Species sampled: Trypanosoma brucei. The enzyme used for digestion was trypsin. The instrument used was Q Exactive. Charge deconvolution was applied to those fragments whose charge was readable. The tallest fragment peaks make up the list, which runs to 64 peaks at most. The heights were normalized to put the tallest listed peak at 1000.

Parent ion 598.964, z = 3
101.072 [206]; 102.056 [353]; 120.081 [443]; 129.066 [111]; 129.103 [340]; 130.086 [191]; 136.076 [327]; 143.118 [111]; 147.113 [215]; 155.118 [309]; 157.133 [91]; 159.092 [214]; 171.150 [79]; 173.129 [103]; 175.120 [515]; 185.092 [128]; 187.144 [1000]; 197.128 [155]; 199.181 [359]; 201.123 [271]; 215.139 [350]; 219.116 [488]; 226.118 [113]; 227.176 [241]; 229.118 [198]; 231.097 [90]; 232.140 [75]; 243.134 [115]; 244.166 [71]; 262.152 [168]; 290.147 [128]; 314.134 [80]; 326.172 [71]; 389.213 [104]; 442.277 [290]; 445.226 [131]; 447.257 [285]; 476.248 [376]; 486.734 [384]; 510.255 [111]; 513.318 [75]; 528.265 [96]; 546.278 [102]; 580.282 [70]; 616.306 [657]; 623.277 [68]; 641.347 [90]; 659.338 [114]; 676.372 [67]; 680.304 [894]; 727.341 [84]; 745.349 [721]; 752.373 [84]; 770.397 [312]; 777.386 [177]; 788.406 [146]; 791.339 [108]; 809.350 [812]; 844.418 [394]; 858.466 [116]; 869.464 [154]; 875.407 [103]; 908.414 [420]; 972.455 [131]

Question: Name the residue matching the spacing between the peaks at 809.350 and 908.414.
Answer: For a gap of 99.064, the match is valine (V), with residue mass 99.068.

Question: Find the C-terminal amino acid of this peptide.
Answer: R, that is, arginine.

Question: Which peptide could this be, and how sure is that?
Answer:
#1 TLTTELEVVEGM[+15.9949]SVDR 99%

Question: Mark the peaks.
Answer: a2 (187.14), y6 (680.30), y7 (809.35), y7-64 (745.35), y11-18(2+) (616.31), y1 (175.12), y8 (908.41), y8-64 (844.42), y4 (476.25), Imm-E (102.06), b2 (215.14), b7-18 (770.40), EV-28 internal (201.12), EV internal (229.12), b2-18 (197.13), b8-18 (869.46), b7 (788.41), LTTE internal (445.23), y2 (290.15), EL internal (243.13), y7-18 (791.34), y3 (389.21), b5 (546.28), b5-18 (528.27), b6-18 (641.35), TE internal (231.10), y5 (623.28)

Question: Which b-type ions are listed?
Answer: b2, b5 and b7.

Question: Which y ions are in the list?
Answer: y1, y2, y3, y4, y5, y6, y7 and y8.

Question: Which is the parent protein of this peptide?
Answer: Chaperonin HSP60, mitochondrial (HSP60, Q37683), residues 189 to 204.

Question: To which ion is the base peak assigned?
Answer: m/z 187.144 is due to a2, that is, the first 2 residues (TL), charge 1+, minus CO.